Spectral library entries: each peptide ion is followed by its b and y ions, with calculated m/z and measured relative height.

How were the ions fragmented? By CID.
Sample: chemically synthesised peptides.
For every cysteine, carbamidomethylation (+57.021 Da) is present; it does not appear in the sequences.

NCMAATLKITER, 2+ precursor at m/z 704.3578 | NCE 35
(275.081,0.40) (b2)
(304.162,0.06) (y2)
(380.240,0.03) (y6²⁺)
(405.209,0.38) (y3)
(406.121,0.53) (b3)
(466.282,0.08) (y8²⁺)
(477.158,0.45) (b4)
(501.801,0.11) (y9²⁺)
(502.257,0.09) (b9²⁺)
(518.293,0.56) (y4)
(548.196,0.15) (b5)
(552.781,0.06) (b10²⁺)
(567.321,0.38) (y10²⁺)
(617.302,0.08) (b11²⁺)
(646.388,0.62) (y5)
(647.336,0.51) (y11²⁺)
(649.243,0.19) (b6)
(759.472,0.49) (y6)
(762.327,0.11) (b7)
(860.520,0.74) (y7)
(890.422,0.06) (b8)
(931.557,1.00) (y8)
(1002.594,0.96) (y9)
(1003.506,0.67) (b9)
(1104.554,0.04) (b10)
(1133.635,0.65) (y10)
(1233.597,0.08) (b11)
(1293.665,0.01) (y11)

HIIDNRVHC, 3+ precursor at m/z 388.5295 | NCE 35
(126.079,0.02) (b2²⁺)
(179.048,0.24) (y1)
(208.092,0.01) (y3²⁺)
(240.134,0.06) (b4²⁺)
(251.150,0.22) (b2)
(286.142,0.02) (y4²⁺)
(297.156,0.02) (b5²⁺)
(316.107,0.11) (y2)
(343.164,1.00) (y5²⁺)
(364.234,0.07) (b3)
(375.206,0.13) (b6²⁺)
(400.677,0.01) (y6²⁺)
(415.176,0.02) (y3)
(457.219,0.20) (y7²⁺)
(479.261,0.71) (b4)
(493.270,0.71) (b8²⁺)
(513.761,0.30) (y8²⁺)
(571.277,0.01) (y4)
(593.304,0.01) (b5)
(685.320,0.01) (y5)
(749.405,0.01) (b6)
(800.347,0.01) (y6)
(848.474,0.04) (b7)
(913.431,0.01) (y7)

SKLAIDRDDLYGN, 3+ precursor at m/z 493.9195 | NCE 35
(190.082,0.08) (y2)
(216.134,0.01) (b2)
(314.687,0.01) (b6²⁺)
(329.218,0.01) (b3)
(353.146,0.08) (y3)
(392.737,0.02) (b7²⁺)
(400.255,0.01) (b4)
(426.696,0.01) (y7²⁺)
(450.251,0.07) (b8²⁺)
(466.230,0.02) (y4)
(507.764,0.03) (b9²⁺)
(513.340,0.01) (b5)
(540.751,0.02) (y9²⁺)
(564.306,0.31) (b10²⁺)
(576.270,0.01) (y10²⁺)
(581.257,0.01) (y5)
(628.366,0.01) (b6)
(632.812,0.02) (y11²⁺)
(645.838,0.83) (b11²⁺)
(674.349,1.00) (b12²⁺)
(696.284,0.01) (y6)
(1014.521,0.01) (b9)

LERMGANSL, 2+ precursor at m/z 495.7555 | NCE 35
(219.134,0.27) (y2)
(243.134,0.15) (b2)
(294.152,0.01) (b5²⁺)
(329.671,0.01) (b6²⁺)
(333.177,0.08) (y3)
(386.692,0.12) (b7²⁺)
(399.235,0.30) (b3)
(404.214,0.03) (y4)
(430.208,1.00) (b8²⁺)
(439.213,0.08) (y8²⁺)
(461.235,0.07) (y5)
(530.276,0.17) (b4)
(587.297,0.11) (b5)
(592.276,0.14) (y6)
(658.334,0.31) (b6)
(748.377,0.33) (y7)
(772.377,0.54) (b7)
(859.409,0.23) (b8)
(877.420,0.07) (y8)

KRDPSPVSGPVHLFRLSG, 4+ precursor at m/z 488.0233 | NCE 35
(143.105,0.01) (b2²⁺)
(163.071,0.01) (y2)
(200.619,0.02) (b3²⁺)
(249.145,0.01) (b4²⁺)
(276.155,0.01) (y3)
(277.161,0.01) (y7³⁺)
(285.203,0.03) (b2)
(289.828,0.01) (b8³⁺)
(290.166,0.01) (y5²⁺)
(292.661,0.05) (b5²⁺)
(308.835,0.01) (b9³⁺)
(310.184,0.01) (y8³⁺)
(341.186,0.06) (b10³⁺)
(341.188,0.06) (b6²⁺)
(342.535,0.02) (y9³⁺)
(346.708,0.02) (y6²⁺)
(374.208,0.02) (b11³⁺)
(390.552,0.17) (y11³⁺)
(390.722,0.17) (b7²⁺)
(400.230,0.66) (b3)
(415.238,0.24) (y7²⁺)
(419.895,0.36) (b12³⁺)
(423.575,0.06) (y12³⁺)
(432.257,0.06) (y4)
(434.238,0.03) (b8²⁺)
(455.926,1.00) (y13³⁺)
(457.589,0.09) (b13³⁺)
(462.749,0.05) (b9²⁺)
(464.772,0.02) (y8²⁺)
(497.283,0.01) (b4)
(506.612,0.01) (b14³⁺)
(511.275,0.05) (b10²⁺)
(513.298,0.04) (y9²⁺)
(517.288,0.71) (y15³⁺)
(541.809,0.06) (y10²⁺)
(558.646,0.03) (b15³⁺)
(560.809,0.22) (b11²⁺)
(579.325,0.22) (y5)
(584.315,0.07) (b5)
(585.325,0.88) (y11²⁺)
(596.341,0.03) (b16³⁺)
(607.664,0.05) (y17³⁺)
(625.351,0.06) (b17³⁺)
(629.339,0.11) (b12²⁺)
(634.859,0.19) (y12²⁺)
(681.368,0.01) (b6)
(683.385,0.92) (y13²⁺)
(685.881,0.02) (b13²⁺)
(692.409,0.28) (y6)
(726.902,0.08) (y14²⁺)
(759.415,0.01) (b14²⁺)
(775.428,0.06) (y15²⁺)
(780.436,0.01) (b7)
(829.468,0.06) (y7)
(837.465,0.01) (b15²⁺)
(867.468,0.01) (b8)
(924.490,0.01) (b9)
(928.536,0.01) (y8)
(1025.589,0.01) (y9)
(1082.611,0.01) (y10)
(1169.643,0.01) (y11)
(1268.711,0.01) (y12)

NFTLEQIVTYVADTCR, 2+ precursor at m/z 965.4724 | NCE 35
(335.150,0.06) (y2)
(363.166,0.02) (b3)
(436.197,0.27) (y3)
(476.250,0.02) (b4)
(493.224,0.01) (y8²⁺)
(551.224,0.53) (y4)
(599.300,0.01) (y10²⁺)
(605.293,0.09) (b5)
(622.261,0.78) (y5)
(663.330,0.01) (y11²⁺)
(721.330,0.90) (y6)
(733.352,0.09) (b6)
(784.393,0.01) (y13²⁺)
(834.917,0.04) (y14²⁺)
(846.436,0.40) (b7)
(884.393,0.72) (y7)
(908.451,0.02) (y15²⁺)
(945.504,0.37) (b8)
(985.441,0.97) (y8)
(1046.552,0.22) (b9)
(1084.509,1.00) (y9)
(1197.593,0.31) (y10)
(1209.615,0.24) (b10)
(1308.683,0.43) (b11)
(1325.652,0.24) (y11)
(1379.721,0.29) (b12)
(1454.694,0.19) (y12)
(1494.747,0.08) (b13)
(1567.778,0.08) (y13)
(1595.795,0.05) (b14)
(1668.826,0.06) (y14)
(1755.826,0.01) (b15)

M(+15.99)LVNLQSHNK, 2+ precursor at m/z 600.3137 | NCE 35
(261.127,0.48) (b2)
(261.156,0.48) (y2)
(307.156,0.01) (y5²⁺)
(360.195,0.55) (b3)
(363.698,0.01) (y6²⁺)
(398.215,0.09) (y3)
(420.720,0.03) (y7²⁺)
(470.239,0.19) (b8²⁺)
(470.254,0.19) (y8²⁺)
(474.238,0.10) (b4)
(485.247,0.36) (y4)
(526.796,0.05) (y9²⁺)
(527.261,0.05) (b9²⁺)
(587.322,0.18) (b5)
(613.305,0.21) (y5)
(715.381,0.08) (b6)
(726.389,0.25) (y6)
(802.413,0.03) (b7)
(840.432,1.00) (y7)
(939.472,0.74) (b8)
(939.501,0.74) (y8)
(1052.585,0.03) (y9)
(1053.515,0.09) (b9)

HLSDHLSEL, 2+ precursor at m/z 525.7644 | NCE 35
(227.108,0.01) (b4²⁺)
(251.150,0.18) (b2)
(261.145,0.03) (y2)
(295.638,0.10) (b5²⁺)
(299.663,0.01) (y5²⁺)
(338.182,0.04) (b3)
(348.177,0.07) (y3)
(352.180,0.17) (b6²⁺)
(357.177,0.01) (y6²⁺)
(395.696,0.23) (b7²⁺)
(400.693,0.01) (y7²⁺)
(453.209,0.07) (b4)
(457.235,0.01) (y8²⁺)
(460.217,1.00) (b8²⁺)
(590.268,0.20) (b5)
(598.320,0.03) (y5)
(703.352,0.32) (b6)
(713.346,0.01) (y6)
(790.384,0.13) (b7)
(800.378,0.21) (y7)
(913.463,0.07) (y8)
(919.427,0.03) (b8)